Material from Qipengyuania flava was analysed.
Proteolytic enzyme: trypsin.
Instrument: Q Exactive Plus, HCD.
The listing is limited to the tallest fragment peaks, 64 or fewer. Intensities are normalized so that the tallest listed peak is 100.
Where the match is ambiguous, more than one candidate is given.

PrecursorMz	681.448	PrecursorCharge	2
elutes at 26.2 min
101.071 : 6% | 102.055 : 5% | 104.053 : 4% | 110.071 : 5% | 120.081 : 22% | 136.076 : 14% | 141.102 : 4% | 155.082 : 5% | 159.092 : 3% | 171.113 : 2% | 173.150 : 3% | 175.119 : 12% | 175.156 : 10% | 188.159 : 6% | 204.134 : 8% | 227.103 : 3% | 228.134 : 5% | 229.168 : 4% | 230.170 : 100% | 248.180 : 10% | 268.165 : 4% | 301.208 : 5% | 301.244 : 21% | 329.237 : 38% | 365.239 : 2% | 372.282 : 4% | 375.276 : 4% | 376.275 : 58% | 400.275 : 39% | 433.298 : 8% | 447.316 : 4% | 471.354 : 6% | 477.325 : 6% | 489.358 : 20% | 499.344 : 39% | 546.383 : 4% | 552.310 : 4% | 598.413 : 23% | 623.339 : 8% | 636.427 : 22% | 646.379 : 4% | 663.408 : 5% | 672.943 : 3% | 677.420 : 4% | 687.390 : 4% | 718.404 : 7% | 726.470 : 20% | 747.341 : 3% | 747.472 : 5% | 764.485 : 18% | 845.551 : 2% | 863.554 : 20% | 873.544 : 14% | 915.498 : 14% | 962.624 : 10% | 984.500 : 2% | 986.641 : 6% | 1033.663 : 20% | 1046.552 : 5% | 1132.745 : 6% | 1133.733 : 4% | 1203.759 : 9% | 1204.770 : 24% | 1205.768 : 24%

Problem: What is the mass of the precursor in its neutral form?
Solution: Take the m/z, subtract 1.00728, multiply what remains by 2, and you get 1360.881 Da.

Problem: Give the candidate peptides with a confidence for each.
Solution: [+229.1629]-VAVVQFIK[+229.1629]
Estimated confidence: 99%
Competing matches: none

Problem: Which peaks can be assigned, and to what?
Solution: {"immonium Q": 101.07, "immonium F": 120.08, "AV internal": 171.11, "VQ internal": 228.13, "whole tag": 230.17, "a1+": 301.24, "b1+": 329.24, "a2+": 372.28, "y1+": 376.28, "b2+": 400.28, "a3+": 471.35, "y2+": 489.36, "b3+": 499.34, "b4+": 598.41, "y3+": 636.43, "p-NH3++": 672.94, "b5+": 726.47, "y4+": 764.49, "y5+": 863.55, "b6+": 873.54, "y6+": 962.62, "y7+": 1033.66}

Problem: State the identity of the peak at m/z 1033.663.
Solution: The peak at m/z 1033.663 is y7+: the last 7 residues (AVVQFIK), charge 1+.

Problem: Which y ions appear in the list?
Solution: y1, y2, y3, y4, y5, y6 and y7.